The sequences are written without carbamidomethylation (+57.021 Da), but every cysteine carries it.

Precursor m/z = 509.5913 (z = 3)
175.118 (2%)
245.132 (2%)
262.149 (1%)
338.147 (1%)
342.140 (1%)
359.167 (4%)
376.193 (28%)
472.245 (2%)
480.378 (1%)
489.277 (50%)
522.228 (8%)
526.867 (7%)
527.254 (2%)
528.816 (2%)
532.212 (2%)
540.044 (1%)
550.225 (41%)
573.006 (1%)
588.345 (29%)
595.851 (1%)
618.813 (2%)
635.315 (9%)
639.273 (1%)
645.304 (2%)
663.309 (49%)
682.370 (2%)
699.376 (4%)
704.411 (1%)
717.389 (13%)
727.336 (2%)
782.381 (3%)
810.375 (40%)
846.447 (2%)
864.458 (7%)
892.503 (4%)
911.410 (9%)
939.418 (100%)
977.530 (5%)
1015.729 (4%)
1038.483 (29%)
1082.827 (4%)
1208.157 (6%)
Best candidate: (pyro)-QTAEHLFEVINSR
Chance of being right: 0.99
Error: -0.3 ppm; Explained intensity: 89%; Cleavages seen: 8 of 12; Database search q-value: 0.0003; Residues whose order the peaks leave open: Q1-H5
Peak identities:
y1	175.12
y2	262.15
y3	376.19
y4	489.28
y5	588.35
y6	717.39
y7	864.46
y8	977.53
b5	550.23
b6	663.31
b7	810.38
b8	939.42
b9	1038.48
y3-NH3	359.17
y4-NH3	472.25
y6-H2O	699.38
y7-H2O	846.45
b5-H2O	532.21
b6-H2O	645.30
a5	522.23
a6	635.32
a7	782.38
AEH internal	338.15

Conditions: This one is from Physcomitrium patens. The protein sample was treated with trypsin for digestion. Run on LTQ Orbitrap Velos.